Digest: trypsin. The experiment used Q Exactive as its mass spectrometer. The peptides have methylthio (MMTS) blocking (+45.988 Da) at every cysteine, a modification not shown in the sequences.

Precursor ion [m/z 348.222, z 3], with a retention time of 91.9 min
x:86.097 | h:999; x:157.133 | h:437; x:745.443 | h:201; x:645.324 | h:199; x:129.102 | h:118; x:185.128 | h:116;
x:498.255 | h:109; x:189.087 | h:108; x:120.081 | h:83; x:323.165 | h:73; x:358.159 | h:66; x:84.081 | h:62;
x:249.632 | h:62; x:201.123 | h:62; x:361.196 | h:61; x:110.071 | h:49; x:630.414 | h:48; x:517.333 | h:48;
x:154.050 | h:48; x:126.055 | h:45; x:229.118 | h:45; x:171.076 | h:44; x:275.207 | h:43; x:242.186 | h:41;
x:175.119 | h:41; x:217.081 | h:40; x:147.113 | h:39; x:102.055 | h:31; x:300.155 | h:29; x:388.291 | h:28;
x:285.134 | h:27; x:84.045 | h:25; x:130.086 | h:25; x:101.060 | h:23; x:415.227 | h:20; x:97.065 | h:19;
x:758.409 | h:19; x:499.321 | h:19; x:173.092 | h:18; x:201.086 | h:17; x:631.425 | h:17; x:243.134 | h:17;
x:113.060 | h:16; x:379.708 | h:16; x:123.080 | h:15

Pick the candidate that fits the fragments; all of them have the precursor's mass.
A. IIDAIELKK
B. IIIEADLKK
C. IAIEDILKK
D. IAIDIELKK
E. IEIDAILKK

(D)
Matched b and y ions per candidate: 5 for A, 3 for B, 5 for C, 7 for D and 4 for E.

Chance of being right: 99%
Peaks accounted for: 84.045: Imm-E-H2O | 84.081: Imm-K-NH3 | 86.097: Imm-L/I | 102.055: Imm-E | 129.102: y1-H2O | 130.086: y1-NH3 | 147.113: y1 | 157.133: a2 | 185.128: b2 | 201.123: internal ID-CO | 229.118: internal ID | 242.186: internal LK | 243.134: internal IE | 275.207: y2 | 300.155: internal AID | 358.159: internal DIE | 388.291: y3 | 499.321: y4-H2O | 517.333: y4 | 630.414: y5 | 745.443: y6